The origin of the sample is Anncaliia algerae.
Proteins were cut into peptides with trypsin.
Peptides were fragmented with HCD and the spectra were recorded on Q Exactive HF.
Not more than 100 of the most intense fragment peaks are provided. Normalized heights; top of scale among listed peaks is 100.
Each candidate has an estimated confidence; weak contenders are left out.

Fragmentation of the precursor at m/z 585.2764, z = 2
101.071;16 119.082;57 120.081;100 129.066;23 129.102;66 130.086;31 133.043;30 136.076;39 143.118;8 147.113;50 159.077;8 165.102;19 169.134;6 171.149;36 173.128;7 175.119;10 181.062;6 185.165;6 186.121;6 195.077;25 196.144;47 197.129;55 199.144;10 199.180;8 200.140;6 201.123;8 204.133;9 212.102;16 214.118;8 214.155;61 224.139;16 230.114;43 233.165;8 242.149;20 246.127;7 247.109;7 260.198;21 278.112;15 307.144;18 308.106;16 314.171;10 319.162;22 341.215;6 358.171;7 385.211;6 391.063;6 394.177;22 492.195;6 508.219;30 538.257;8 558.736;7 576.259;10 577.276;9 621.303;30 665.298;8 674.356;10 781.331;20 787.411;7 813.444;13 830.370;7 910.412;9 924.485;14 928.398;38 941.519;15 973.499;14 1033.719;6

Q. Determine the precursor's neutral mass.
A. The neutral mass is 1168.538 Da, from (m/z − 1.00728) × 2.

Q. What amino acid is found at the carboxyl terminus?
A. Lysine (K).

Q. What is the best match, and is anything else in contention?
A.
1. QIFC[Carbamidomethyl]LNSC[Carbamidomethyl]K 99%

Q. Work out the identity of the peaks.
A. [(147.11, "y1"), (307.14, "y2"), (394.18, "y3"), (508.22, "y4"), (621.30, "y5"), (781.33, "y6"), (928.40, "y7"), (242.15, "b2"), (129.10, "y1-H2O"), (130.09, "y1-NH3"), (224.14, "b2-H2O"), (101.07, "a1"), (214.16, "a2"), (120.08, "immonium F"), (133.04, "immonium C(cam)")]

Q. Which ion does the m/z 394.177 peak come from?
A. The peak at m/z 394.177 belongs to y3, i.e. the last 3 residues (SCK), charge 1+.

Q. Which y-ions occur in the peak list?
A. y1, y2, y3, y4, y5, y6 and y7.

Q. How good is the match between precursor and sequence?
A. Expected m/z 585.2757; deviation +1.2 ppm.

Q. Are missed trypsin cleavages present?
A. Missed sites: 0.